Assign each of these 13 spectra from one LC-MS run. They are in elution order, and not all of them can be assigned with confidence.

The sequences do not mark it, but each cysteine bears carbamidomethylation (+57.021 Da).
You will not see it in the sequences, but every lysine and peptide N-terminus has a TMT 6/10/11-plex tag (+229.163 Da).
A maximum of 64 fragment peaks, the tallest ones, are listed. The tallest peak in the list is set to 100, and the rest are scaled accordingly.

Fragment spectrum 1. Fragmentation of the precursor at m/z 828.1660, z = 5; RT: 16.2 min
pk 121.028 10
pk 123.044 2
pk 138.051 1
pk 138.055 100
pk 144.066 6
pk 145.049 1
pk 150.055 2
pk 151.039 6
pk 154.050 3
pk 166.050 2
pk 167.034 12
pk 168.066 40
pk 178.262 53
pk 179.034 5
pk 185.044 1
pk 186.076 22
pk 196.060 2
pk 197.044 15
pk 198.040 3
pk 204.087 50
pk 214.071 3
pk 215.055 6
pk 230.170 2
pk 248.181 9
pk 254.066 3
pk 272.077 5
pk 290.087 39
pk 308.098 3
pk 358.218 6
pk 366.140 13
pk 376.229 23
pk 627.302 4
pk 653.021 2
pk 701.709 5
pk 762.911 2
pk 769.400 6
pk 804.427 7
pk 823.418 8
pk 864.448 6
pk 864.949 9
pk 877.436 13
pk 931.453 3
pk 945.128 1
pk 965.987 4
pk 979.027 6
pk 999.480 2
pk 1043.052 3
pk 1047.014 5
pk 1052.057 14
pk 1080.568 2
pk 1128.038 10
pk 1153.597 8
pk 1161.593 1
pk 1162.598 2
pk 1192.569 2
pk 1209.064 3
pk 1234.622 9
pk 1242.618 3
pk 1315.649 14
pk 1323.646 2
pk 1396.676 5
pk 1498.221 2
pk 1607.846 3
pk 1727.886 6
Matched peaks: no assignments
Possible peptides: no reliable match

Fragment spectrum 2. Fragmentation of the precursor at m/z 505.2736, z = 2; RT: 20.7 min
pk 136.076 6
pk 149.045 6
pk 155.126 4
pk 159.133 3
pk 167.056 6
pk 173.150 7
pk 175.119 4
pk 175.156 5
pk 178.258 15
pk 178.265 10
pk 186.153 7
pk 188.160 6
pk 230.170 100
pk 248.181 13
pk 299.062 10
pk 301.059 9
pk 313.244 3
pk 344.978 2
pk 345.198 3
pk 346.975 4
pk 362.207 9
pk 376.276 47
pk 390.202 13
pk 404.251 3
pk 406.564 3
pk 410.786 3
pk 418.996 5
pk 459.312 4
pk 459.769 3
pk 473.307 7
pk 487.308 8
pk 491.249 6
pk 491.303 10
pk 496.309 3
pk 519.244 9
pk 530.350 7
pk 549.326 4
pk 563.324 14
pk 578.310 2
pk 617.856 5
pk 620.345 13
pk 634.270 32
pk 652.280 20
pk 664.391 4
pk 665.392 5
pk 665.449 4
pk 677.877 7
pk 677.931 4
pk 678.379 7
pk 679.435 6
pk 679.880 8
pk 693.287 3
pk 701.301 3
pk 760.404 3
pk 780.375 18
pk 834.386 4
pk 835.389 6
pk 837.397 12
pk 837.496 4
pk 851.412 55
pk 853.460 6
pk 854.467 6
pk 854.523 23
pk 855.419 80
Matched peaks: no assignments
Possible peptides: unknown

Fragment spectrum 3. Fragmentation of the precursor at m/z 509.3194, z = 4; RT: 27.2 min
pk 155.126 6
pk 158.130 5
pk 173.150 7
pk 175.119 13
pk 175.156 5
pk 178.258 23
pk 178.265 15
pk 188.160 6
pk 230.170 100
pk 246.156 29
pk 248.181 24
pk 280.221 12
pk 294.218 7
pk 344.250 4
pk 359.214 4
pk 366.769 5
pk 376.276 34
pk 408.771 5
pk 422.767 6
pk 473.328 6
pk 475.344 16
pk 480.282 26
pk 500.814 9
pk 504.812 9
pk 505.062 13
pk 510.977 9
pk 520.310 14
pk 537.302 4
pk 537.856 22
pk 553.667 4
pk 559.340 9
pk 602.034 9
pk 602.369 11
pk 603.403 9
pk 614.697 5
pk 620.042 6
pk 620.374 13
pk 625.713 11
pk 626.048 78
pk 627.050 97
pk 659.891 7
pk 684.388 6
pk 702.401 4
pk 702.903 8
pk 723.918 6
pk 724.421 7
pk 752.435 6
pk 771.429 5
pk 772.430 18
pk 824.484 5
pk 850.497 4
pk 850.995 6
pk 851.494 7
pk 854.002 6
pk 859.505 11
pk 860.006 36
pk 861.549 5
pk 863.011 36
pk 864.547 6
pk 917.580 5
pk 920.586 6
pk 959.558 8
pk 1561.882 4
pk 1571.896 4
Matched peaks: no assignments
Possible peptides: unassigned

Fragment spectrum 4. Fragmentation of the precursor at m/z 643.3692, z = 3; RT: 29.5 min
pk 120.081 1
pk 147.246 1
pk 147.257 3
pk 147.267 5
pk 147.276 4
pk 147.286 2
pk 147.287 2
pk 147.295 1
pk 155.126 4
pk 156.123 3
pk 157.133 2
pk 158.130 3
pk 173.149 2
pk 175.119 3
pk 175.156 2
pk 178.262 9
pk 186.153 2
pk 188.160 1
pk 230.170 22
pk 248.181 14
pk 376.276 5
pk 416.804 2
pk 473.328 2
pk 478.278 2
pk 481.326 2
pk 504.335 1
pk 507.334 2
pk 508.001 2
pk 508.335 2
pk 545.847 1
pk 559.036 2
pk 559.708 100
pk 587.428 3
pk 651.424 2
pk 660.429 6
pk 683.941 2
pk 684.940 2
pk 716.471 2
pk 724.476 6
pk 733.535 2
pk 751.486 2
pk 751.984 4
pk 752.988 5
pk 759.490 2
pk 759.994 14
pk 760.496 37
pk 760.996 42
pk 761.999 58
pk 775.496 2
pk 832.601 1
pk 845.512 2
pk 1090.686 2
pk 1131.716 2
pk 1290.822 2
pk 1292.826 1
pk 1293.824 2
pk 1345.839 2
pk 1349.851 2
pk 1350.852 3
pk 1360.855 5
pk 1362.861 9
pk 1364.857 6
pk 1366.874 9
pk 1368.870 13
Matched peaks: no assignments
Possible peptides: none found

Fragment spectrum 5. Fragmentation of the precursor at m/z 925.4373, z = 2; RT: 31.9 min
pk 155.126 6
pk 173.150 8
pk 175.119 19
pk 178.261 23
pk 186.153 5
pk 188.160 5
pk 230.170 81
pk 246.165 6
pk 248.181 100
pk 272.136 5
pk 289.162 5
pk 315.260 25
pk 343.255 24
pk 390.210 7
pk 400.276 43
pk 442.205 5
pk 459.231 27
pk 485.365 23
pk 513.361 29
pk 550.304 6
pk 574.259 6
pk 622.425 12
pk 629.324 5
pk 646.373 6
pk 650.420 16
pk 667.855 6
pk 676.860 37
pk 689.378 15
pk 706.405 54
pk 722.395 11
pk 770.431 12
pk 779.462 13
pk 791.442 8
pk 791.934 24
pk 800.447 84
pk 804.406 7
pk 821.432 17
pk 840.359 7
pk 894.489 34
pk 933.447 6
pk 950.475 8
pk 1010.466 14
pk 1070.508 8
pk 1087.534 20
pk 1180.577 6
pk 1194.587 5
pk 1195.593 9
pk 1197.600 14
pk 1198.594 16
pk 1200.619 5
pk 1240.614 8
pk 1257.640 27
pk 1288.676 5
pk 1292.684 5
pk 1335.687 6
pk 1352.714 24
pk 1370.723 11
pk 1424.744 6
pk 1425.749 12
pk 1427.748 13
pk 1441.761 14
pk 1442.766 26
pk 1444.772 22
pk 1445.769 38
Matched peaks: no assignments
Possible peptides: unknown

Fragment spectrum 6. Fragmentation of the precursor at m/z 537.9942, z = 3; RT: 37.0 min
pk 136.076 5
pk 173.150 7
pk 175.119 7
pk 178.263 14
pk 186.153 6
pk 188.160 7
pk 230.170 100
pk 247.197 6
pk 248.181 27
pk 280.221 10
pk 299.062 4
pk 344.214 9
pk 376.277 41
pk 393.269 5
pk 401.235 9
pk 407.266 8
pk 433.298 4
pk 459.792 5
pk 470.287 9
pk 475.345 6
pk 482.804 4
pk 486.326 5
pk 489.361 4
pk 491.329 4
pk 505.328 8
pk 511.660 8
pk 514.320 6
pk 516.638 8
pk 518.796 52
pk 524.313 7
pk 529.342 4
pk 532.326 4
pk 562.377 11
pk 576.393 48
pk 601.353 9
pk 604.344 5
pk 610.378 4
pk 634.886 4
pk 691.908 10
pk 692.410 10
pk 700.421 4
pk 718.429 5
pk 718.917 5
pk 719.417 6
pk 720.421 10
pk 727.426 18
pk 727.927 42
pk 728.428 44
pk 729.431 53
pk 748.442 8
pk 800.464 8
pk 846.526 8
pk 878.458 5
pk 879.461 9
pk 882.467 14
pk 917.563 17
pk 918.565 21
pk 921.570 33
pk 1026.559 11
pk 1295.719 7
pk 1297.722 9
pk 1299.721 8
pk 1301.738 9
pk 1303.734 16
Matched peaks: y1 +K (376.277), y2 +L (489.361), y3 +S (576.393), y7++ (634.886), b1 +N (344.214), b2 +G (401.235), b5++ +DKY (518.796), Y immonium (136.076), cleaved tag (230.170)
Possible peptides:
* NGDKYSLK: moderate

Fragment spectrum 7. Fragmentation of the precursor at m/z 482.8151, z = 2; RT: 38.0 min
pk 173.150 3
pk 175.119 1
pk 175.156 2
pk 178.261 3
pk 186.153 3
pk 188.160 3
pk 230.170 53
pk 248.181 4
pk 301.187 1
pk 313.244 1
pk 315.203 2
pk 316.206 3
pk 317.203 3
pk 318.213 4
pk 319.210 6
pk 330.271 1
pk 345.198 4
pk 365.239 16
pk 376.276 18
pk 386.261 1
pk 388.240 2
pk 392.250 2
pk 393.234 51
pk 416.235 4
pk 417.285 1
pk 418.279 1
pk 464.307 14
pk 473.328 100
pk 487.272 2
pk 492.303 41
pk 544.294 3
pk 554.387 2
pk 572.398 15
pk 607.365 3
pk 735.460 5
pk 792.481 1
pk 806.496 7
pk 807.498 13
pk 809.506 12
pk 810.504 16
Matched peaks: no assignments
Possible peptides: unknown

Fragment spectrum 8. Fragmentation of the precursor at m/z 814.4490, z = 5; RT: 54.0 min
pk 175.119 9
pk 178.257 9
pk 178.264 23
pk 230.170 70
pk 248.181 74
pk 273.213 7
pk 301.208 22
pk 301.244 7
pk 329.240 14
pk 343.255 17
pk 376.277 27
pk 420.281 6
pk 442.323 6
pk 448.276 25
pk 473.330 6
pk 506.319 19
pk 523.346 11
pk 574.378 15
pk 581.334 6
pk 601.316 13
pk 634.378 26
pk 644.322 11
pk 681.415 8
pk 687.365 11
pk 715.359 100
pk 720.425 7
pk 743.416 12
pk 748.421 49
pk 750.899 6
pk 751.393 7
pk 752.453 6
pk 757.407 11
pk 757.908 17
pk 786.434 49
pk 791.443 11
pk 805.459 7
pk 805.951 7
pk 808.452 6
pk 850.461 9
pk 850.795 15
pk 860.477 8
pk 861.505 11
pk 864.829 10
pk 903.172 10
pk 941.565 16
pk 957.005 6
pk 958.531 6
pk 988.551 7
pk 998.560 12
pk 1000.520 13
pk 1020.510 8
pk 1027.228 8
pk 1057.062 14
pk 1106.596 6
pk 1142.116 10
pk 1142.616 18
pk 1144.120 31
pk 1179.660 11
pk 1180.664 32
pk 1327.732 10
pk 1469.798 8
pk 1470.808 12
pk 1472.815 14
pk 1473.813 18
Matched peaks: no assignments
Possible peptides: unidentified

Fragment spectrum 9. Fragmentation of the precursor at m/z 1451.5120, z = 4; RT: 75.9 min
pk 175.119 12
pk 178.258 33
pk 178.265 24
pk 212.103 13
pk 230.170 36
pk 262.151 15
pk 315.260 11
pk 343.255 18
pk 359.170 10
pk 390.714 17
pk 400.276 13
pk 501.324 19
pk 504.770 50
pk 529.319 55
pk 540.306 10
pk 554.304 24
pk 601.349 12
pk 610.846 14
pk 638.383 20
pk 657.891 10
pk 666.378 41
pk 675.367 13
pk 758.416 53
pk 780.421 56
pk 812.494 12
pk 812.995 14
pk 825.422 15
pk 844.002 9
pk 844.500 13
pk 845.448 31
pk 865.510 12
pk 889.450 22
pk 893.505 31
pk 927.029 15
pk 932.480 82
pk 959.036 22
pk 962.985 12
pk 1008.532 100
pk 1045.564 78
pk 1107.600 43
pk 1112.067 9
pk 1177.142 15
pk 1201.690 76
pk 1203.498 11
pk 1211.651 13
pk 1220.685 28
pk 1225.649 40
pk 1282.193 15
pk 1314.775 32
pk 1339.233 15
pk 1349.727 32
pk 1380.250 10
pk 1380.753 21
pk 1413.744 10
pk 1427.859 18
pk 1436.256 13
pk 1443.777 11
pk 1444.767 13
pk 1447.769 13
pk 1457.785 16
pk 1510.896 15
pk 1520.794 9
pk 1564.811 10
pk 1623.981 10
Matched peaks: no assignments
Possible peptides: none found

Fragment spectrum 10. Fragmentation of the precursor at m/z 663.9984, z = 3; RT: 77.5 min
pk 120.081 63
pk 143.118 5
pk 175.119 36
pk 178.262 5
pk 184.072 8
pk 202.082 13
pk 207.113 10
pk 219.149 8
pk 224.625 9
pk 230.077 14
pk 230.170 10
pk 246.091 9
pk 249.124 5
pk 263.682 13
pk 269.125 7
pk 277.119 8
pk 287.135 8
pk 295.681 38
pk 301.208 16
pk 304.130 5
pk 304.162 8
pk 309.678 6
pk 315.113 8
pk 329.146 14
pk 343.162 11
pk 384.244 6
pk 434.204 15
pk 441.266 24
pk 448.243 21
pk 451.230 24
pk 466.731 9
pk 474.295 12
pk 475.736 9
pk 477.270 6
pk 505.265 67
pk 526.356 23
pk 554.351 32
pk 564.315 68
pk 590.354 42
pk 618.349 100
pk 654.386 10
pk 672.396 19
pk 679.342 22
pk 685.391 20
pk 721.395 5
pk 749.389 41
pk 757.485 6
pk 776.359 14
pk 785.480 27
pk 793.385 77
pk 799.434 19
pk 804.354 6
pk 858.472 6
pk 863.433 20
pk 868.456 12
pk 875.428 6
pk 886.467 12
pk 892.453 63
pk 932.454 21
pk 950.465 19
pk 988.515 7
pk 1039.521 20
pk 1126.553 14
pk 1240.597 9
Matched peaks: no assignments
Possible peptides: no confident match

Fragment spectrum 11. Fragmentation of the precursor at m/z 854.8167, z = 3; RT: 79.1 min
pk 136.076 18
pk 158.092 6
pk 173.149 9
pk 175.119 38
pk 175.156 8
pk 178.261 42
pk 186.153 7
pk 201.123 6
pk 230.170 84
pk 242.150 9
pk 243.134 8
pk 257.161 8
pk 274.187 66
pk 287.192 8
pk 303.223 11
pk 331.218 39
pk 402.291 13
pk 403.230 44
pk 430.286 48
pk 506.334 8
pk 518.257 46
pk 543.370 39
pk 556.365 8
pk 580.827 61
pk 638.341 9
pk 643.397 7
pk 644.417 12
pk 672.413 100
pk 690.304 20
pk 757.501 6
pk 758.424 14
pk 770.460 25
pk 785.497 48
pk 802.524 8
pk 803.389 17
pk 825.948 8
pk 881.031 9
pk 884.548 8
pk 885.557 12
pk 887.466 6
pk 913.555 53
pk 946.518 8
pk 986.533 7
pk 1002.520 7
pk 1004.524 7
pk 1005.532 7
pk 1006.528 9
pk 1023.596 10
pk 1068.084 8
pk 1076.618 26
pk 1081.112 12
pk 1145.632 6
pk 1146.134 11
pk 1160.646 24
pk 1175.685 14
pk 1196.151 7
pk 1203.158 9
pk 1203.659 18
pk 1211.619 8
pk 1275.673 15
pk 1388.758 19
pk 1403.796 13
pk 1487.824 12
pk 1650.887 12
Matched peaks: no assignments
Possible peptides: not identified
Several fragments fit a peptide of similar m/z: TVLELQYVLDKLGDDEVR (3+), giving y1 (175.119), y2 (274.187), y3 (403.230), b2 (430.286), y4 (518.257), b3 (543.370), b4 (672.413), y6 (690.304), b5 (785.497), y7 (803.389), b6 (913.555), b7 (1076.618), y8 (1160.646), b8 (1175.685), y9 (1275.673), y10 (1388.758), b10 (1403.796), y11 (1487.824), y12 (1650.887)

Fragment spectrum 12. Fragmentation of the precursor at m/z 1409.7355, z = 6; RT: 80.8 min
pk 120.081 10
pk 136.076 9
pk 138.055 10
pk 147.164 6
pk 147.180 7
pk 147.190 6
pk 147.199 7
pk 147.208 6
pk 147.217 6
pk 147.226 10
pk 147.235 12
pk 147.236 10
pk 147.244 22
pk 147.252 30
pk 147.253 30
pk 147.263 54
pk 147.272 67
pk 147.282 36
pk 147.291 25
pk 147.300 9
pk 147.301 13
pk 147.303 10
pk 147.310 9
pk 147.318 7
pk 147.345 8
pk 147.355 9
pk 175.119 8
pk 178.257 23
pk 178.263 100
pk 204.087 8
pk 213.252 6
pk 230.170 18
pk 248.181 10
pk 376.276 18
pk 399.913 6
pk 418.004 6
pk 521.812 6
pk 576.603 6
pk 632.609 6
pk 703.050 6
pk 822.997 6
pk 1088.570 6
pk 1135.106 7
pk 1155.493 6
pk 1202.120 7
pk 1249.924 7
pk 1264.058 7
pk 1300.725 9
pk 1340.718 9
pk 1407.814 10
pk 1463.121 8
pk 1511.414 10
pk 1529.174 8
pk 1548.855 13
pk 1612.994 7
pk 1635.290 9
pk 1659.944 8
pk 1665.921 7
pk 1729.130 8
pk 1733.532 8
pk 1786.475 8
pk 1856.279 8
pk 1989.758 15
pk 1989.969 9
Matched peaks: no assignments
Possible peptides: no confident match

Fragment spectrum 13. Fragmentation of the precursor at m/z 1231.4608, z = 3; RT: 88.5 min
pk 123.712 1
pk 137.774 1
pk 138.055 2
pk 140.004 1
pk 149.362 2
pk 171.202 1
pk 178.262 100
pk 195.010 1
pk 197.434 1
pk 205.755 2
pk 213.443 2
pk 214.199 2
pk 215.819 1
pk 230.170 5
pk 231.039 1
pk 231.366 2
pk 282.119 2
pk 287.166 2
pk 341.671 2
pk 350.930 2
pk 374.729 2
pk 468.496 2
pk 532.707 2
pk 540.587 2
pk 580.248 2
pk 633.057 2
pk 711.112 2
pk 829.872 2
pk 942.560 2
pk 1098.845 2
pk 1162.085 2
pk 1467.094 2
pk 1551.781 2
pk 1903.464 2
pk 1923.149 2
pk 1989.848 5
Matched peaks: no assignments
Possible peptides: unassigned

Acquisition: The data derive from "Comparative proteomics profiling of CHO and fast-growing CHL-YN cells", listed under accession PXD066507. This sample is of Cricetulus griseus origin. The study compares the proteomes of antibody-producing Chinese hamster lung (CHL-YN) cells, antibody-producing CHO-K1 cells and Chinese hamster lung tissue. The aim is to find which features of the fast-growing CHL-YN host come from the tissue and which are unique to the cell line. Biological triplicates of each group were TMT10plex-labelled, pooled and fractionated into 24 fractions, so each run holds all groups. Experimental condition: tmt channels: CHO-K1-IgG cells, CHL-YN-IgG cells, lung tissue (triplicates); fraction: 12. Peptides were generated by digestion with trypsin. Instrument: Orbitrap Fusion Lumos (fragmentation by HCD).